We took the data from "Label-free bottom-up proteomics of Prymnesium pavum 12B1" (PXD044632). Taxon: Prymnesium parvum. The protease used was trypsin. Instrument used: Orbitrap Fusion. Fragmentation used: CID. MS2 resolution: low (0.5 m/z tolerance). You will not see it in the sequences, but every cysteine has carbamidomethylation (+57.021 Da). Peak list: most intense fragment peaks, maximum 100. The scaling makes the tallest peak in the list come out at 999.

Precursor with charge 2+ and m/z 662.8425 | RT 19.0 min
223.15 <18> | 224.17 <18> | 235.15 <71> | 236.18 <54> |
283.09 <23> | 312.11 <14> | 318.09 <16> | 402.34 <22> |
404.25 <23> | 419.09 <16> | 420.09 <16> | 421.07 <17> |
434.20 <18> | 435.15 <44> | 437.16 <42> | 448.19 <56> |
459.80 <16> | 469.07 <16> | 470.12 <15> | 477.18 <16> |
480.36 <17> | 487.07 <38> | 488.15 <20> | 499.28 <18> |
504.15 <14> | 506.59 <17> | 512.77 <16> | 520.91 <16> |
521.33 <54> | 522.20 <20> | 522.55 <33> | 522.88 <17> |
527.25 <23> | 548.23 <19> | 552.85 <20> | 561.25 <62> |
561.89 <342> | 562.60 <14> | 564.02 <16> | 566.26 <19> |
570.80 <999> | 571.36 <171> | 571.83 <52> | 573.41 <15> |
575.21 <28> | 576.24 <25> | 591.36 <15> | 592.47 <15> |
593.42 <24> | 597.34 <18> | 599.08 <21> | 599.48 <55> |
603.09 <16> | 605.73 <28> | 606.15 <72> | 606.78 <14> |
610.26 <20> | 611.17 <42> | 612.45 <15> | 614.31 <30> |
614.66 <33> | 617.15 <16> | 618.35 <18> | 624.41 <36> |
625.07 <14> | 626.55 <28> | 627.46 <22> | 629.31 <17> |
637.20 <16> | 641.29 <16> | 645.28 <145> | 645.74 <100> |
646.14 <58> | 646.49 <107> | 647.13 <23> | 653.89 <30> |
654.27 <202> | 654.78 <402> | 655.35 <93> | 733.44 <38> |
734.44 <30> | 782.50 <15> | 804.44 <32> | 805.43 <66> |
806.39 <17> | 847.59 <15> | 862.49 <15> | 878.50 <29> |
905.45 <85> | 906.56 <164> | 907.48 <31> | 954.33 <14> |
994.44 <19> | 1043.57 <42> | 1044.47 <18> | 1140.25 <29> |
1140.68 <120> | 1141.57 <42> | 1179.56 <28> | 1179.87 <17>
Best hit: NAPHTASVVTAEK [99%]
PTMs: none
Molecular formula: C56H93N17O20
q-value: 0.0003
From protein: Glycine cleavage system P protein (AB1Y20_017002, A0AB34I7M3)
Residues: 909-921
Protein's organism: Prymnesium parvum
Precursor neutral mass: 1323.670 Da
Order taken from the database: N1-A2, S7-V9, T10-K13
Peaks accounted for: b3 = 283.09, y4 = 448.19, b5 = 521.33, b5 13C = 522.20, y11 2+ = 570.80, b6-NH3 = 575.21, prec-H2O 2+ = 653.89, prec-NH3 2+ = 654.78, y7 = 733.44, y8 = 804.44, y9 = 905.45